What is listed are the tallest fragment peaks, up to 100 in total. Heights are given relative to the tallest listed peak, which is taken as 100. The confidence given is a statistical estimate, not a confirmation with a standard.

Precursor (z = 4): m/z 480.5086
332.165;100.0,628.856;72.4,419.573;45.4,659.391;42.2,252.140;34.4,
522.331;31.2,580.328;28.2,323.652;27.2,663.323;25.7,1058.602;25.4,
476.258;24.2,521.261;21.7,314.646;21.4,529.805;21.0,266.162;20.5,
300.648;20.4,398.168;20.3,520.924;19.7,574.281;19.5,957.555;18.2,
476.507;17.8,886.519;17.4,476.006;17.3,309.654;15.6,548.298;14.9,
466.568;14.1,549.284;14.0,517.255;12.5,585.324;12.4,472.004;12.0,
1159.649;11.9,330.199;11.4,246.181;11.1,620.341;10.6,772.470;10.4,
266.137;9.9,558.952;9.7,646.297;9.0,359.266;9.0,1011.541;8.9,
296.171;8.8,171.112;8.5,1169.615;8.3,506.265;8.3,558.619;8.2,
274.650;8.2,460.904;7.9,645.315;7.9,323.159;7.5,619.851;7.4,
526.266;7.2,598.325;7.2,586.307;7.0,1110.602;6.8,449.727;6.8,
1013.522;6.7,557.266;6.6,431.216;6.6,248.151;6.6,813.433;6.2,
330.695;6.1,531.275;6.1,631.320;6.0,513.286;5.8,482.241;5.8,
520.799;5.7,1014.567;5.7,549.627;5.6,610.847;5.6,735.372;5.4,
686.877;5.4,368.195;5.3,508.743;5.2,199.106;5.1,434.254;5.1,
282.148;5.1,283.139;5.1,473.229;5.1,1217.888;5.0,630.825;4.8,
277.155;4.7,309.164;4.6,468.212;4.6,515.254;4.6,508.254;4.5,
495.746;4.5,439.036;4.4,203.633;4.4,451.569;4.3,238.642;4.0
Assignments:
246.181: y2
359.266: y3
522.331: y4
659.391: y5
330.199: y5(2+)
772.470: y6
886.519: y7
957.555: y8
1058.602: y9
529.805: y9(2+)
1159.649: y10
580.328: y10(2+)
628.856: y11(2+)
419.573: y11(3+)
266.162: b2
434.254: b4
548.298: b5
274.650: b5(2+)
663.323: b6
332.165: b6(2+)
431.216: b8(2+)
517.255: b10(2+)
574.281: b11(2+)
630.825: b12(2+)
466.568: b13(3+)
520.924: b14(3+)
558.619: b15(3+)
520.799: y9-H2O(2+)
619.851: y11-H2O(2+)
620.341: y11-NH3(2+)
248.151: b2-H2O
531.275: b5-NH3
266.137: b5-NH3(2+)
645.315: b6-H2O
646.297: b6-NH3
323.159: b6-H2O(2+)
323.652: b6-NH3(2+)
473.229: b9-NH3(2+)
508.254: b10-H2O(2+)
508.743: b10-NH3(2+)
476.006: precursor-H2O(4+)
476.258: precursor-NH3(4+)
171.112: int PT-CO
199.106: int PT
277.155: int YL
283.139: int PAN
398.168: int PAND
513.286: int HYLV
598.325: int PTTANI
476.507: precursor-NH3(4+) M+1
521.261: b14(3+) M+1
558.952: b15(3+) M+1
Suggested sequence: HKPANDPTTANIHYLVK (prob. 0.99)
Modifications: none; Mass error: -0.4 ppm; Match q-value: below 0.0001; From protein: Signal peptidase I (sipT, A0A0D8FXK4); Residues: 85-101; Taxon: Ferrimicrobium acidiphilum; Measured neutral mass: 1918.005 Da; Cleavage: one end was not made by the enzyme; Order taken from the database: H1-K2, P3-A4, V16-K17

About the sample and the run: The analysed material came from Ferrimicrobium acidiphilum DSM 19497. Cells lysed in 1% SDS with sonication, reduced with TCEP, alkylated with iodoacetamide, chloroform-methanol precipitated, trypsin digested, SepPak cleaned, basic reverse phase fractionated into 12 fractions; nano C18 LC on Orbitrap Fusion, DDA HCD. The sample: strain: DSM 19497; material: cells. Enzymatic digestion was performed using trypsin. Precursors were fragmented using HCD; instrument: Orbitrap Fusion.